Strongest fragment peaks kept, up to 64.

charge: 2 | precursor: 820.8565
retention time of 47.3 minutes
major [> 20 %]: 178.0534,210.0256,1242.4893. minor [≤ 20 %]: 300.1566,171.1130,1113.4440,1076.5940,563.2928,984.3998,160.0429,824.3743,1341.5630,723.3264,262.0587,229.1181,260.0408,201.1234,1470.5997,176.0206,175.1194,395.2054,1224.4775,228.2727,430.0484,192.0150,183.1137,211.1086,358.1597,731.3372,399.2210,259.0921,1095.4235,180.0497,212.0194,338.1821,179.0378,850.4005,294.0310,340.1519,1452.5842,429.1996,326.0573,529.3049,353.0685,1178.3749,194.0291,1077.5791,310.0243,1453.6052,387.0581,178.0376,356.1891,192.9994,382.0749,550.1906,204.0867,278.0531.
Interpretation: AVEVEEC(+57.02)TC(+57.02)PAGYR
Confidence in the match: 0.99
PTMs: carbamidomethylation on C7 and carbamidomethylation on C9; Formula: C67H105N19O25S2; Calculated monoisotopic mass: 1639.6970 Da; Precursor mass error: +0.9 ppm; Intensity explained: 39%; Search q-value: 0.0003; Residues whose order the peaks leave open: A1-V2, P10-A11
Peaks accounted for: y1 (175.1194); y2 (338.1821); y3 (395.2054); y5 (563.2928); y6 (723.3264); y7 (824.3743); y8 (984.3998); y9 (1113.4440); y10 (1242.4893); y11 (1341.5630); y12 (1470.5997); b2 (171.1130); b3 (300.1566); b4 (399.2210); y9-18 (1095.4235); y10-18 (1224.4775); y12-18 (1452.5842); EVE-18 internal (340.1519); EVE internal (358.1597)

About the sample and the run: The sample was obtained from Temnothorax nylanderi. Digest: trypsin. Precursors were fragmented using HCD; instrument: Q Exactive HF.